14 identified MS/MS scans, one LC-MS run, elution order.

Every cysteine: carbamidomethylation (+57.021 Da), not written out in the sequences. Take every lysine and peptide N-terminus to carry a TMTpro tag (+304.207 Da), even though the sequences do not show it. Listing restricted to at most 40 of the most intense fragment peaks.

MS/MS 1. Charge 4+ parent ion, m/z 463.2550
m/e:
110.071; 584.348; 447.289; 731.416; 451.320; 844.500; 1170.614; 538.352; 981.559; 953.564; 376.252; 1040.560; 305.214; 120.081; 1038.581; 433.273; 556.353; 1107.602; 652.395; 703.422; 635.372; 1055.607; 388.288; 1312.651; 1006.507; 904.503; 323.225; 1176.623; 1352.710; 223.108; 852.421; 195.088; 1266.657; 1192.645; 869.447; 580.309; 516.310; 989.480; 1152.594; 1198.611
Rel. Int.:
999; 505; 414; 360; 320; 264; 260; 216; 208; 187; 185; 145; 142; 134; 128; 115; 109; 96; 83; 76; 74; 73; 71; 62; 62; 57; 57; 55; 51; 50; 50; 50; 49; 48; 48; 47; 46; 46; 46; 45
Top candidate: AAHFLHGCNSK
Assignment confidence: 99%
PTMs: only the fixed ones
Intensity explained: 84%
Source protein: Cell division cycle 23 (Cdc23, A0A8I6AB31)
Observed mass: 1848.991 Da
Order taken from the database: none
Fragment ions:
110.07 → immonium H
120.08 → immonium F
195.09 → internal HG
305.21 → tag ion
376.25 → b1
447.29 → b2
451.32 → y1
538.35 → y2
556.35 → a3
584.35 → b3
635.37 → y3-NH3
652.40 → y3
703.42 → a4
731.42 → b4
844.50 → b5
852.42 → y5-NH3
869.45 → y5
953.56 → a6
981.56 → b6
989.48 → y6-NH3
1006.51 → y6
1038.58 → b7
1170.61 → a8
1198.61 → b8
1266.66 → y8
1312.65 → b9

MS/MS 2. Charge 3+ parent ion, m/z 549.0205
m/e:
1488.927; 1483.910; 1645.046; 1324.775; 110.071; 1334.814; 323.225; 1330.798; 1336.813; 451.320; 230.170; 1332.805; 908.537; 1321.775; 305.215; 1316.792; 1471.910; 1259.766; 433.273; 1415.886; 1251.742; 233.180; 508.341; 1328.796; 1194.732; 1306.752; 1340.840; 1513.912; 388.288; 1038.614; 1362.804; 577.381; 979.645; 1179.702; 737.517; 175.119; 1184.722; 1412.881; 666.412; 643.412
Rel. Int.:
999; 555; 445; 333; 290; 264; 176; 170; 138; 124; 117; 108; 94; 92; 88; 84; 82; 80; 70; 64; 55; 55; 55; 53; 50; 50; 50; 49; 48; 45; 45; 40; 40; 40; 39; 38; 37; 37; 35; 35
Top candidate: KLEASGK
Assignment confidence: 90%
PTMs: only the fixed ones
Intensity explained: 18%
Observed mass: 1644.040 Da
Order taken from the database: L2-E3, A4-S5
Fragment ions:
305.22 → tag ion
451.32 → y1
508.34 → y2
666.41 → y4
737.52 → b1
908.54 → y6
979.65 → b3
1194.73 → b6
1645.05 → precursor

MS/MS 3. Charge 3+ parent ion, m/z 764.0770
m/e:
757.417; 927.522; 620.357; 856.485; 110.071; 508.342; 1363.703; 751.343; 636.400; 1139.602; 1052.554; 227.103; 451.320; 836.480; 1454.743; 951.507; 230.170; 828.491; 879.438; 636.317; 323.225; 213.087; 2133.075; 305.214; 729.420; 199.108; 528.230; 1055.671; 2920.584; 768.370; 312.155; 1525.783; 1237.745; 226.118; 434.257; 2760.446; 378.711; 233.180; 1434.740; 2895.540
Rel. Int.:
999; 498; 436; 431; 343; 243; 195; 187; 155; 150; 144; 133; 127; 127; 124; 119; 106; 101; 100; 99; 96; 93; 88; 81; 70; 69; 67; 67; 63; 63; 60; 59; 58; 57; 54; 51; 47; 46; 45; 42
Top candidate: SVEHVAPDVTDAEQGK
Assignment confidence: 99%
PTMs: only the fixed ones
Intensity explained: 77%
Source protein: RB1-inducible coiled-coil protein 1 (Rb1cc1, D3ZHK4)
Observed mass: 2289.209 Da
Order taken from the database: S1-E3, P7-D8
Fragment ions:
110.07 → immonium H
213.09 → internal PD
305.21 → tag ion
312.16 → internal PDV
451.32 → y1
508.34 → y2
528.23 → internal PDVTD
620.36 → b3
636.40 → y3
729.42 → a4
757.42 → b4
828.49 → a5
836.48 → y5
856.49 → b5
927.52 → b6
951.51 → y6
1052.55 → y7
1139.60 → b8
1363.70 → y10
1434.74 → y11
1454.74 → b11
1525.78 → b12

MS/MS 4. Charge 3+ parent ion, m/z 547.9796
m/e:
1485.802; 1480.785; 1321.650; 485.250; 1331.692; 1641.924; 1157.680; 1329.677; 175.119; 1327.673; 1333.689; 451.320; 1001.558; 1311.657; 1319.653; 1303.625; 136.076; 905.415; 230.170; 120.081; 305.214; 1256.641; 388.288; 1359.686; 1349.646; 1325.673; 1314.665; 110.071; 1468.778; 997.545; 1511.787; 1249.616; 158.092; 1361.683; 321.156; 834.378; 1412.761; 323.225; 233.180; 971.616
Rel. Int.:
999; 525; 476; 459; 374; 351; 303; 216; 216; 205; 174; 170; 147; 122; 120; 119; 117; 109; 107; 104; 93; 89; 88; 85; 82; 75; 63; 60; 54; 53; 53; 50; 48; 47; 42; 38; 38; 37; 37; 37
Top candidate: KAYADFYR
Assignment confidence: 99%
PTMs: only the fixed ones
Intensity explained: 29%
Observed mass: 1640.917 Da
Order taken from the database: A4-D5, F6-Y7
Fragment ions:
120.08 → immonium F
136.08 → immonium Y
158.09 → y1-NH3
175.12 → y1
305.21 → tag ion
321.16 → y2-NH3
485.25 → y3
834.38 → y6
905.42 → y7
971.62 → b3
1157.68 → b5
1641.92 → precursor

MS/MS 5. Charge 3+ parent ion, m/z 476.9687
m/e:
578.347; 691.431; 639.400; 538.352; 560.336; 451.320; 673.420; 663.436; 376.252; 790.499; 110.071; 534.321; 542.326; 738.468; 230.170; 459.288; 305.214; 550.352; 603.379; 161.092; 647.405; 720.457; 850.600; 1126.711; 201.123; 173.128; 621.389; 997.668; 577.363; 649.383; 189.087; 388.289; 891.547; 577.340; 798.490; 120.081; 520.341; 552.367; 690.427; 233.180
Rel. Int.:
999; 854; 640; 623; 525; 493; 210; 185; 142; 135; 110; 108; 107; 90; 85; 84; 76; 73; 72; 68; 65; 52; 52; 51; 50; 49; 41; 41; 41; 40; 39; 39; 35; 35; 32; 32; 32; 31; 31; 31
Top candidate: ATTLVTSK
Assignment confidence: 99%
PTMs: only the fixed ones
Intensity explained: 85%
Source protein: Rho GTPase-activating protein 39 (Arhgap39, A6HSD4)
Observed mass: 1427.884 Da
Order taken from the database: none
Fragment ions:
161.09 → internal TS-CO
173.13 → internal VT-CO
189.09 → internal TS
201.12 → internal VT
305.21 → tag ion
376.25 → b1
451.32 → y1
459.29 → b2-H2O
520.34 → y2-H2O
538.35 → y2
550.35 → a3
560.34 → b3-H2O
578.35 → b3
621.39 → y3-H2O
639.40 → y3
663.44 → a4
673.42 → b4-H2O
691.43 → b4
720.46 → y4-H2O
738.47 → y4
790.50 → b5
891.55 → b6

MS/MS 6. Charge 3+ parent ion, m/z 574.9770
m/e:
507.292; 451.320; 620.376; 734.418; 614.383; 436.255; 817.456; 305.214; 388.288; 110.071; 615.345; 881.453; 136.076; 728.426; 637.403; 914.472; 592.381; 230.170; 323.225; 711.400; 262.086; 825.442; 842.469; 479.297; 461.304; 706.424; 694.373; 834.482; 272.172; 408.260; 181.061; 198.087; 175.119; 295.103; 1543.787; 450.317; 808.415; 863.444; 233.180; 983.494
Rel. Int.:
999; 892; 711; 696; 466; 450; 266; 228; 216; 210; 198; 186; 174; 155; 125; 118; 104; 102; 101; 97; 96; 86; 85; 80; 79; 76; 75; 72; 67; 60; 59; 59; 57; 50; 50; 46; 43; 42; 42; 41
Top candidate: MALNM[Oxidation]NNYK
Assignment confidence: 99%
PTMs: oxidation on M5
Intensity explained: 77%
Source protein: Lasp-2 (Nebl, A6JM82)
Observed mass: 1721.909 Da
Order taken from the database: none
Fragment ions:
136.08 → immonium Y
262.09 → internal NM[Oxidation]
305.21 → tag ion
408.26 → a1
436.26 → b1
451.32 → y1
479.30 → a2
507.29 → b2
592.38 → a3
614.38 → y2
620.38 → b3
706.42 → a4
711.40 → y3-NH3
728.43 → y3
734.42 → b4
817.46 → b5-CH4SO
825.44 → y4-NH3
842.47 → y4
863.44 → b5-H2O
881.45 → b5

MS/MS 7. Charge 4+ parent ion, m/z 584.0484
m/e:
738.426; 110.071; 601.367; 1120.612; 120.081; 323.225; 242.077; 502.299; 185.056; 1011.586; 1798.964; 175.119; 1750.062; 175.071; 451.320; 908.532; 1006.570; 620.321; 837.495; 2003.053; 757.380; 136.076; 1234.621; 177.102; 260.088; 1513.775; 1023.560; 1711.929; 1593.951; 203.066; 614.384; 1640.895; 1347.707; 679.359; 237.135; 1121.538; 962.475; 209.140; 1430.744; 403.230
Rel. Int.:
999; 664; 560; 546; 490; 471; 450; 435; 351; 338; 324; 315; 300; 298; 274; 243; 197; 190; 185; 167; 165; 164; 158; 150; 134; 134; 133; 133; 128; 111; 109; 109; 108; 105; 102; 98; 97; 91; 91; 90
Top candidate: DSGAGFSASEPDAVHVVLDR
Assignment confidence: 90%
PTMs: only the fixed ones
Intensity explained: 48%
Source protein: Glutamine amidotransferase-like class 1 domain-containing protein 1 (Gatd1, M0R4Z8)
Observed mass: 2332.164 Da
Order taken from the database: D1-E10, L18-D19
Fragment ions:
110.07 → immonium H
120.08 → immonium F
175.12 → y1
209.14 → internal VH-CO
237.14 → internal VH
403.23 → y3
502.30 → y4
601.37 → y5
738.43 → y6
837.50 → y7
908.53 → y8
1023.56 → y9
1120.61 → y10

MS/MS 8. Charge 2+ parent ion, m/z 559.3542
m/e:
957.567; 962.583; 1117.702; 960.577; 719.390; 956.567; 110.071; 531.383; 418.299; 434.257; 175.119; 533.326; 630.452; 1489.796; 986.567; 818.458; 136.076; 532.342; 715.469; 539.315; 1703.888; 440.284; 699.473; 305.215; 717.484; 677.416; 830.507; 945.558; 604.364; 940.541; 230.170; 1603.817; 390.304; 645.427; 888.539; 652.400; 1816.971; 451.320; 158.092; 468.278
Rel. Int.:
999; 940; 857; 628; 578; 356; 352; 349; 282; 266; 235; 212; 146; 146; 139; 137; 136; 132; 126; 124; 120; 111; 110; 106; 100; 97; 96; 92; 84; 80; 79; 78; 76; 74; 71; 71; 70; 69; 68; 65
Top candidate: LNLQGLR
Assignment confidence: 90%
PTMs: only the fixed ones
Intensity explained: 22%
Source protein: Protein FAM234B (Fam234b, D3ZWJ9)
Observed mass: 1116.694 Da
Order taken from the database: Q4-G5
Fragment ions:
158.09 → y1-NH3
175.12 → y1
305.22 → tag ion
390.30 → a1
418.30 → b1
532.34 → b2
645.43 → b3
830.51 → b5
1117.70 → precursor

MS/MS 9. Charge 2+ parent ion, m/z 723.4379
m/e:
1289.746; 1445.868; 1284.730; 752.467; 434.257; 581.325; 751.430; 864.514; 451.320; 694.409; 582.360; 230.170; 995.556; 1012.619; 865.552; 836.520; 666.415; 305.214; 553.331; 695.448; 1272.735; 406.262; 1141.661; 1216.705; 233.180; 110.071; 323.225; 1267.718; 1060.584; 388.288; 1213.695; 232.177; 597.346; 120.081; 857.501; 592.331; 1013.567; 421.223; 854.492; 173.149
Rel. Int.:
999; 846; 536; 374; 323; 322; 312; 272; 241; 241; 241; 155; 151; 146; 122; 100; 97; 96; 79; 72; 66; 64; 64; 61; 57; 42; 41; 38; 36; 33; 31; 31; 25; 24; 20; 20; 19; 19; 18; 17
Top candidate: EFIGIMK
Assignment confidence: 99%
PTMs: only the fixed ones
Intensity explained: 64%
Observed mass: 1444.861 Da
Order taken from the database: none
Fragment ions:
120.08 → immonium F
305.21 → tag ion
406.26 → a1
434.26 → b1
451.32 → y1
553.33 → a2
581.33 → b2
582.36 → y2
666.42 → a3
694.41 → b3
695.45 → y3
751.43 → b4
752.47 → y4
836.52 → a5
864.51 → b5
865.55 → y5
995.56 → b6
1012.62 → y6
1445.87 → precursor

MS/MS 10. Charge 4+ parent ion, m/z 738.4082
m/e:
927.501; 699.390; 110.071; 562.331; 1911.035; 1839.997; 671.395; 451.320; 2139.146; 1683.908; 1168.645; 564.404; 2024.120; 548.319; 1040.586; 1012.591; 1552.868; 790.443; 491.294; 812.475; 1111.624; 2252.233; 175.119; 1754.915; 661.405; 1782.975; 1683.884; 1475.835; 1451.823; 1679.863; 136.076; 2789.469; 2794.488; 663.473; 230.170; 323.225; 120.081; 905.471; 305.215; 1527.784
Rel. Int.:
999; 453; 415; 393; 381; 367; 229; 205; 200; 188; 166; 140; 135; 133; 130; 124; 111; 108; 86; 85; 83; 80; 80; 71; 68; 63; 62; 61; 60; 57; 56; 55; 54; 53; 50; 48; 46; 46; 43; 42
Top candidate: WAHLDIAGVMTNKDEIPYLR
Assignment confidence: 99%
PTMs: only the fixed ones
Intensity explained: 85%
Source protein: Cytosol aminopeptidase (Lap3, Q68FS4)
Observed mass: 2949.604 Da
Order taken from the database: N12-K13, P17-L19
Fragment ions:
110.07 → immonium H
136.08 → immonium Y
175.12 → y1
305.22 → tag ion
491.29 → b1
548.32 → y4
562.33 → b2
661.41 → y5
671.40 → a3
699.39 → b3
790.44 → y6
812.48 → b4
905.47 → y7
927.50 → b5
1012.59 → a6
1040.59 → b6
1111.62 → b7
1168.65 → b8
1451.82 → y9
1552.87 → y10
1683.91 → y11
1782.98 → y12
1840.00 → y13
1911.04 → y14
2024.12 → y15
2139.15 → y16
2252.23 → y17

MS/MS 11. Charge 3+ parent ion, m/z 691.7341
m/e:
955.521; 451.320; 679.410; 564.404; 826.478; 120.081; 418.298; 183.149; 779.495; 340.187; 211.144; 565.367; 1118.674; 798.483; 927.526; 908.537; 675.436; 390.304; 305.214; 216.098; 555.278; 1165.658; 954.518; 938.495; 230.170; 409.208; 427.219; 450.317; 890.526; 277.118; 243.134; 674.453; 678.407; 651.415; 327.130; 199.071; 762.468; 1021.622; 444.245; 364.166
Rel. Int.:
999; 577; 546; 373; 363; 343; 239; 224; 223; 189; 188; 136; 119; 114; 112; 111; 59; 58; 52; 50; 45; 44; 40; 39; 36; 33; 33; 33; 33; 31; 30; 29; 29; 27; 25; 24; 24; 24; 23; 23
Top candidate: IFNFEPLESQIK
Assignment confidence: 99%
PTMs: only the fixed ones
Intensity explained: 95%
Source protein: Ubiquitin-like modifier activating enzyme 6 (Uba6, A0ABK0LTY5)
Observed mass: 2072.180 Da
Order taken from the database: S9-Q10
Fragment ions:
120.08 → immonium F
183.15 → internal PL-CO
211.14 → internal PL
216.10 → internal SQ
243.13 → internal LE
277.12 → internal FE
305.21 → tag ion
340.19 → internal EPL
390.30 → a1
418.30 → b1
427.22 → internal PLES
451.32 → y1
555.28 → internal PLESQ
564.40 → y2
565.37 → b2
651.42 → a3
674.45 → y3-H2O
675.44 → y3-NH3
679.41 → b3
762.47 → y4-NH3
779.50 → y4
798.48 → a4
826.48 → b4
890.53 → y5-H2O
908.54 → y5
927.53 → a5
938.50 → b5-NH3
955.52 → b5
1021.62 → y6
1118.67 → y7
1165.66 → b7

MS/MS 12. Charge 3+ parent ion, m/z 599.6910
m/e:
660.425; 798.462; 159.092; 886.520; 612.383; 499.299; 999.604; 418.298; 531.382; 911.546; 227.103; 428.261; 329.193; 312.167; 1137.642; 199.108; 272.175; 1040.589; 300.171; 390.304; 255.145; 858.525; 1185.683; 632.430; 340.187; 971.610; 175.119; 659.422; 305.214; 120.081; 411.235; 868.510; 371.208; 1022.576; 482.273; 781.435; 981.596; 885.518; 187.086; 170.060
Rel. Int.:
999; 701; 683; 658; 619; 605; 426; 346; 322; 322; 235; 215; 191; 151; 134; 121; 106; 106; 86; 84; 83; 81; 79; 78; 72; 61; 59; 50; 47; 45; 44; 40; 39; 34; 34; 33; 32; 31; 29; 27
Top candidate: ILEPELWLAVGPR
Assignment confidence: 99%
PTMs: only the fixed ones
Intensity explained: 98%
Source protein: Fucose kinase (Fcsk, A0ABK0LNN2)
Observed mass: 1796.051 Da
Order taken from the database: none
Fragment ions:
159.09 → immonium W
175.12 → y1
199.11 → internal EP-CO
227.10 → internal EP
255.15 → y2-NH3
272.18 → y2
300.17 → internal LW
305.21 → tag ion
312.17 → y3-NH3
329.19 → y3
340.19 → internal LEP
371.21 → internal WLA
390.30 → a1
411.24 → y4-NH3
418.30 → b1
428.26 → y4
482.27 → y5-NH3
499.30 → y5
531.38 → b2
612.38 → y6
632.43 → a3
660.43 → b3
781.44 → y7-NH3
798.46 → y7
858.53 → a5
868.51 → b5-H2O
886.52 → b5
911.55 → y8
971.61 → a6
981.60 → b6-H2O
999.60 → b6
1022.58 → y9-H2O
1040.59 → y9
1137.64 → y10
1185.68 → b7

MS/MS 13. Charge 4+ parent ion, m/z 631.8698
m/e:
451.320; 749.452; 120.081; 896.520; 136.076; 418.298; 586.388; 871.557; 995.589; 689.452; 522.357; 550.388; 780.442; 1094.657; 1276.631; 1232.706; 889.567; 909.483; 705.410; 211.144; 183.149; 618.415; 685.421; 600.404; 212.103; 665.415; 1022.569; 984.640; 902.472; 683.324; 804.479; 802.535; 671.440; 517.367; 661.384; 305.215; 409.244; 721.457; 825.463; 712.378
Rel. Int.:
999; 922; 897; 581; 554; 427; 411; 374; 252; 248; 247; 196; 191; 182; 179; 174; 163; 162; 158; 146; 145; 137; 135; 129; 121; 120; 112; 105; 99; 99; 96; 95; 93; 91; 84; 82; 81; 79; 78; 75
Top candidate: LPAYFVVPTPLLEDDVK
Assignment confidence: 99%
PTMs: only the fixed ones
Intensity explained: 72%
Source protein: Myotubularin-related protein 12 (Mtmr12, Q5FVM6)
Observed mass: 2523.450 Da
Order taken from the database: P2-A3, P8-T9, P10-L11
Fragment ions:
120.08 → immonium F
136.08 → immonium Y
183.15 → internal PL-CO
211.14 → internal PL
305.22 → tag ion
409.24 → internal PTPL
418.30 → b1
451.32 → y1
550.39 → y2
586.39 → b3
665.42 → y3
683.32 → internal PLLEDD
721.46 → a4
749.45 → b4
780.44 → y4
896.52 → b5
909.48 → y5
995.59 → b6
1022.57 → y6
1094.66 → b7
1232.71 → y8

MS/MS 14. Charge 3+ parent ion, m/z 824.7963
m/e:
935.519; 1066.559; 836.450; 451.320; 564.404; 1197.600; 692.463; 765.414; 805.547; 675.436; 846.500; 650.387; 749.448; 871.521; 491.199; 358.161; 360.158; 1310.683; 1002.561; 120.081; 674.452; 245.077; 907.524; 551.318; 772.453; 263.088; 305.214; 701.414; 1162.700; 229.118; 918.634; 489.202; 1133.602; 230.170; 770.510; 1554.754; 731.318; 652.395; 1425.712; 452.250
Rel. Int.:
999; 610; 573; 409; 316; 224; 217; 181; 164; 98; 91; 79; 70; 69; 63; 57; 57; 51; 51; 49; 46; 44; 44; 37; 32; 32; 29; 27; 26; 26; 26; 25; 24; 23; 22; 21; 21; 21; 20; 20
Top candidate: M[Oxidation]VVDAVMMLDELLQLK
Assignment confidence: 99%
PTMs: oxidation on M1
Intensity explained: 94%
Observed mass: 2471.367 Da
Order taken from the database: none
Fragment ions:
229.12 → internal LD
245.08 → internal DE
263.09 → internal MM
305.21 → tag ion
358.16 → internal LDE
360.16 → internal MLD
451.32 → y1
452.25 → b1
489.20 → internal MLDE
491.20 → internal MMLD
551.32 → b2
564.40 → y2
650.39 → b3
674.45 → y3-H2O
675.44 → y3-NH3
692.46 → y3
701.41 → b4-CH4SO
765.41 → b4
772.45 → b5-CH4SO
805.55 → y4
836.45 → b5
871.52 → b6-CH4SO
907.52 → a6
918.63 → y5
935.52 → b6
1002.56 → y15-NH3^2
1066.56 → b7
1133.60 → b8-CH4SO
1162.70 → y7
1197.60 → b8
1310.68 → b9
1425.71 → b10
1554.75 → b11

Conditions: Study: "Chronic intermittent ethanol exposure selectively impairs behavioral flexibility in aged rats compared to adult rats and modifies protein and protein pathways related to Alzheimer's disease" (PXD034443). Sample organism: Rattus norvegicus. The sample: material: hippocampus; time: young adult (8 weeks old at start); tmt mix: ethanol gavage and water gavage rats; fraction: 13. Proteolytic enzyme: trypsin. Acquisition instrument: Q Exactive HF.